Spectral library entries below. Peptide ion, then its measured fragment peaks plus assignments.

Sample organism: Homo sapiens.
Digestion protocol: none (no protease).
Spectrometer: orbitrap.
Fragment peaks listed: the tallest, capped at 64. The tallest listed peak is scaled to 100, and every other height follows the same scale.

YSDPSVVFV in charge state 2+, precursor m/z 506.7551
72.082/41.2 = immonium V
84.082/1.2
86.097/8.5
103.055/1.1
118.087/16.6 = y1
120.081/100.0 = immonium F
129.103/1.8
136.076/12.2 = immonium Y
157.134/1.1
159.113/3.4 = internal-SV-CO
167.082/6.2 = internal-PS-H2O
173.129/4.4
185.092/6.6 = internal-PS
187.109/1.8 = internal-SV
199.145/1.9 = internal-VV
201.124/1.6
213.002/1.8
219.151/8.7
223.109/1.6 = a2
235.145/1.9
238.157/1.8
247.145/5.2 = y2-H2O
251.104/1.1 = b2
256.167/1.9
263.142/2.7
265.127/1.3
265.155/39.3 = y2
266.151/11.0 = internal-PSV-H2O
282.110/4.7 = internal-SDP-H2O
284.162/14.2 = internal-PSV
286.177/1.5 = internal-SVV
300.120/2.0 = internal-SDP
348.121/2.6 = b3-H2O
355.236/6.4
365.219/1.1
366.131/4.6 = b3
369.144/2.2
381.177/3.3
383.230/7.8 = internal-PSVV
419.233/1.6
420.177/2.0
429.216/1.2
431.232/1.2
450.196/2.0
465.200/2.2
468.211/3.3
486.221/1.6
498.259/1.9
518.300/1.5
524.877/1.8
528.287/1.6
532.206/4.0 = b5-H2O
546.297/1.9
550.214/1.5 = b5
567.277/2.0
585.288/1.9
603.282/1.3
613.265/1.9
631.274/12.2 = b6-H2O
649.284/11.3 = b6
685.325/1.3
730.345/3.8 = b7-H2O
748.349/4.7 = b7
884.989/1.3
Confidence: firm, 99%

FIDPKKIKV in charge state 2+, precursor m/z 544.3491
84.082/52.3 = immonium K-NH3
86.097/37.6 = immonium L/I
101.108/3.0 = immonium K
110.072/4.8
118.087/2.5 = y1
120.081/58.8 = immonium F
129.103/100.0
132.103/3.5
136.076/4.8
154.050/5.9
166.087/5.5
197.166/2.4
213.046/4.0
216.135/13.8
226.156/9.2 = internal-PK
229.119/5.0 = internal-ID
231.150/3.4
233.166/72.3 = a2
235.076/2.6
242.188/3.9 = internal-KI
246.181/8.7 = y2
261.160/18.0 = b2
276.172/2.5
294.182/4.4
298.219/10.4
307.224/2.4
341.185/3.3 = internal-DPK
354.251/12.5 = internal-PKK
355.733/2.9
356.758/40.0 = y6^2
359.265/2.9 = y3
370.284/4.3 = internal-KKI
376.187/14.2 = b3
381.214/2.7
414.272/10.6 = y7^2
449.324/3.0
467.335/15.1 = internal-PKKI
469.277/4.0 = internal-DPKK
470.815/4.1 = y8^2
485.810/11.5 = b8^2
487.359/8.3 = y4
487.780/5.4
494.306/2.9
494.815/10.6
535.787/2.9
564.352/2.7
582.364/10.9
583.306/3.8
595.432/12.5 = internal-PKKIK
613.438/3.0
615.456/2.6 = y5
698.340/4.5
710.457/4.5
712.510/44.2 = y6
722.357/2.8
729.434/3.2 = b6
776.407/2.6
793.409/2.5
809.520/2.4 = y7-H2O
811.427/3.9
812.415/6.7
827.537/25.2 = y7
842.511/5.4 = b7
959.488/3.9
Confidence: firm, 99%

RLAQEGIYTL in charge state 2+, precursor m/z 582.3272
84.044/5.8 = immonium E-H2O
84.082/4.4
86.097/48.8 = immonium L/I
91.055/2.3
101.071/4.2 = immonium Q
102.056/2.8 = immonium E
110.072/3.1
119.050/2.6
120.082/6.5
129.103/5.7
132.102/18.8 = y1
136.076/82.8 = immonium Y
157.134/2.6
169.098/1.6
173.129/2.1
182.082/3.7
187.145/8.2
192.103/5.9
202.087/2.8
215.140/7.0 = y2-H2O
230.082/2.6
233.150/45.0 = y2
237.124/16.5 = internal-YT-CO
243.135/3.8
247.109/4.4 = internal-YT-H2O
265.119/23.7 = internal-YT
270.193/2.3 = b2
285.229/3.5
299.671/3.6 = b5^2
328.180/8.6 = b6^2
341.232/2.8 = b3
370.726/2.4
371.205/2.7
378.203/17.2 = y3-H2O
384.720/2.0 = b7^2
396.215/3.3 = y3
469.291/6.5 = b4
478.788/1.7
507.776/2.3 = b9-H2O^2
512.319/2.3
516.781/5.3 = b9^2
550.318/3.5
564.317/2.6
570.336/3.9 = a5
573.323/8.1 = precursor-H2O^2
598.333/9.5 = b5
627.365/1.8
637.341/1.7 = b6-H2O
638.326/2.7 = b6-NH3
655.354/51.2 = b6
723.413/3.6
740.444/69.8 = a7
750.423/2.8 = b7-H2O
751.412/2.5 = b7-NH3
767.452/3.0
768.438/100.0 = b7
808.464/4.7
879.539/3.0
903.507/43.5 = a8
931.502/62.5 = b8
988.527/4.8
1004.562/7.0 = a9
1014.542/8.4 = b9-H2O
1032.546/8.6 = b9
Confidence: firm, 99%

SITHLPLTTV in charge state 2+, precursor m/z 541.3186
84.044/4.0
84.081/6.6
86.097/49.2 = immonium L/I
110.072/17.2 = immonium H
115.087/4.3
118.087/29.1 = y1
120.082/16.4
136.076/14.8
138.055/12.3
157.097/4.3
173.129/56.1 = a2
175.108/10.8 = internal-TT-CO
183.151/4.6 = internal-LP-CO
185.092/7.9 = internal-TT-H2O
187.109/4.0
201.124/25.8 = b2
203.103/18.2 = internal-TT
208.072/5.3
211.145/4.2 = internal-LP
219.081/5.6
219.135/58.3 = y2
227.176/6.3
233.166/6.0
239.115/9.4 = internal-TH
251.151/9.6 = internal-HL
257.197/9.3
258.147/6.3
284.161/24.3 = b3-H2O
294.182/4.2
302.171/5.2 = b3
325.187/6.2 = b6^2
352.199/28.1 = internal-ITH
367.732/6.7
372.724/4.3 = b7-H2O^2
411.237/10.9 = a4
421.219/13.7 = b4-H2O
423.249/7.9 = b8-H2O^2
423.273/5.8
439.231/38.7 = b4
461.284/4.0
465.286/4.3 = internal-ITHL
473.775/5.9 = b9-H2O^2
494.298/6.9
513.279/5.5
513.351/10.7
522.900/16.6
523.184/4.7
523.314/7.8
524.321/31.9 = a5
524.878/5.6
530.318/5.0 = y5
534.304/13.0 = b5-H2O
544.325/4.4
552.314/100.0 = b5
562.332/4.5
607.392/4.6
645.376/6.0
649.370/11.6 = b6
732.403/5.9
736.393/4.0
742.426/5.0
762.450/15.9 = b7
845.488/16.0 = b8-H2O
863.506/5.1 = b8
Confidence: firm, 99%